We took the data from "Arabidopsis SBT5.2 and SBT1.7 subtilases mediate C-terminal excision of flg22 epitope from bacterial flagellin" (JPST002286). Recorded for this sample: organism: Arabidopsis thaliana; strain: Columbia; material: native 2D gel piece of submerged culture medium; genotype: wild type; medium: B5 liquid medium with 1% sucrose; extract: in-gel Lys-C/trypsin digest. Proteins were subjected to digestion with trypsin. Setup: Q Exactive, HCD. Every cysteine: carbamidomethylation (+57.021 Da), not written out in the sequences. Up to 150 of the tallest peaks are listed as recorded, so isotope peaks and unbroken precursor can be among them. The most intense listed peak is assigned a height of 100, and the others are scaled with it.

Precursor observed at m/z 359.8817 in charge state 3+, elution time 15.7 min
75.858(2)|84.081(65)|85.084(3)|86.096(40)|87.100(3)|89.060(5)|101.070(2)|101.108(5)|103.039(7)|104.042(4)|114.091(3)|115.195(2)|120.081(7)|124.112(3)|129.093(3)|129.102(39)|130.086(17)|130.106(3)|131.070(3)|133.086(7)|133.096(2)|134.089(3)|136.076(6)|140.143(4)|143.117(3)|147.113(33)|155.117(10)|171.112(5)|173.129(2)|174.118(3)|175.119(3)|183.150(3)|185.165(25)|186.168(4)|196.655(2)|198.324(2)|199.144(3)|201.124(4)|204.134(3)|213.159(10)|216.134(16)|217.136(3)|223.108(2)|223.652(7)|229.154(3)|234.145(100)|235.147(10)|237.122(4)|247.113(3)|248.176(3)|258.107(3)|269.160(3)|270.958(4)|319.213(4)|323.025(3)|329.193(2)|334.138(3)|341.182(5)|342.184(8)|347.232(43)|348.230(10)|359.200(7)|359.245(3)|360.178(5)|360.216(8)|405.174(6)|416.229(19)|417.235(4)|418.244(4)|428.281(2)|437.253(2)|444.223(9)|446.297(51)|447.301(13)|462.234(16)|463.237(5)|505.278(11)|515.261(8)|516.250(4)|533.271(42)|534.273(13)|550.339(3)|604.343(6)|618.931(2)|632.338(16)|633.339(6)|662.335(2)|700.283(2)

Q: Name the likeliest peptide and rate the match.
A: KFADAVVISK
Confidence: very high

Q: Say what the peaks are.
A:
84.081	immonium K-NH3
85.084	immonium K-NH3 13C
86.096	immonium L/I
87.100	immonium L/I 13C
101.108	a1
120.081	immonium F
129.102	y1-H2O
130.086	y1-NH3
130.106	y1-H2O 13C
143.117	int. AV-CO
147.113	y1
171.112	int. AV
173.129	int. IS-CO
174.118	y3^2
185.165	int. VI-CO
186.168	int. VI-CO 13C
199.144	int. VV
201.124	int. IS
213.159	int. VI
216.134	y2-H2O
217.136	y2-H2O 13C
223.108	b4-NH3^2
223.652	y4^2
234.145	y2
235.147	y2 13C
248.176	a2
258.107	int. ADA
319.213	a3
329.193	b3-H2O
334.138	int. FAD
347.232	y3
405.174	int. FADA
444.223	b4-H2O
446.297	y4
447.301	y4 13C
462.234	b4
463.237	b4 13C
505.278	a5
515.261	b5-H2O
516.250	b5-NH3
533.271	b5
534.273	b5 13C
604.343	a6
632.338	b6
633.339	b6 13C

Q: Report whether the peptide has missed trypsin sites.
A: missed=1; after K1.

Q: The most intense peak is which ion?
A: You are looking at y2 at m/z 234.145, which corresponds to the last 2 residues (SK), charge 1+.

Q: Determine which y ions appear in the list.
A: y1, y2, y3 and y4.

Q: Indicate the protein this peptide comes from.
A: Glycerophosphodiester phosphodiesterase GDPDL4 (GDPDL4, Q9FJ62, Arabidopsis thaliana), residues 583 to 592 (not unique: other genes encoding it, 3).